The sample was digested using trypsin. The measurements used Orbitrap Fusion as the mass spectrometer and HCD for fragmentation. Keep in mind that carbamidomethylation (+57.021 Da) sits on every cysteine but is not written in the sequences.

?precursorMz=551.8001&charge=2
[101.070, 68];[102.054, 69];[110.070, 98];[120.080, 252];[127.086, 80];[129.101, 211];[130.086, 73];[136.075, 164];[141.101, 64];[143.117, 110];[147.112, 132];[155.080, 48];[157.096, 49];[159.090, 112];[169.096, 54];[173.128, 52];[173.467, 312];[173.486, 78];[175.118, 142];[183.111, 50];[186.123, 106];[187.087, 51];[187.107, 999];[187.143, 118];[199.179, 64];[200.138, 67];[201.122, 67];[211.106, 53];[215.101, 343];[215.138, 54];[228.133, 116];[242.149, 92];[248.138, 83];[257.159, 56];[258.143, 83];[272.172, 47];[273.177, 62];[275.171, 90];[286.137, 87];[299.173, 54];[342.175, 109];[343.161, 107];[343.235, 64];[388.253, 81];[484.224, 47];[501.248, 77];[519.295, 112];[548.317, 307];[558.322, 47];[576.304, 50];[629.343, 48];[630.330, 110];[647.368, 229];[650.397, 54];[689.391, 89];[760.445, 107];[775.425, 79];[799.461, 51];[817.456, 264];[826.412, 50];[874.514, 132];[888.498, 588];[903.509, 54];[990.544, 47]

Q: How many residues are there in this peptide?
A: 10 amino acid residues.

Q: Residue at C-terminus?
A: K, lysine.

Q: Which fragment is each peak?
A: 147.112 y1 | 275.171 y2 | 388.253 y3 | 519.295 y4 | 760.445 y6 | 817.456 y7 | 888.498 y8 | 215.101 b2 | 286.137 b3 | 343.161 b4 | 129.101 y1-H2O | 130.086 y1-NH3 | 257.159 y2-H2O | 630.330 y5-NH3 | 187.107 a2 | 258.143 a3 | 228.133 int(VAG) | 242.149 int(IQ) | 299.173 int(GIQ) | 501.248 int(QMLQ) | 101.070 imm(Q)

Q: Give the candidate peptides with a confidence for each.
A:
1. DVAGIQMLQK (0.99)

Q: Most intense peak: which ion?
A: Peak m/z 187.107 -> a2: the first 2 residues (DV), charge 1+, minus CO.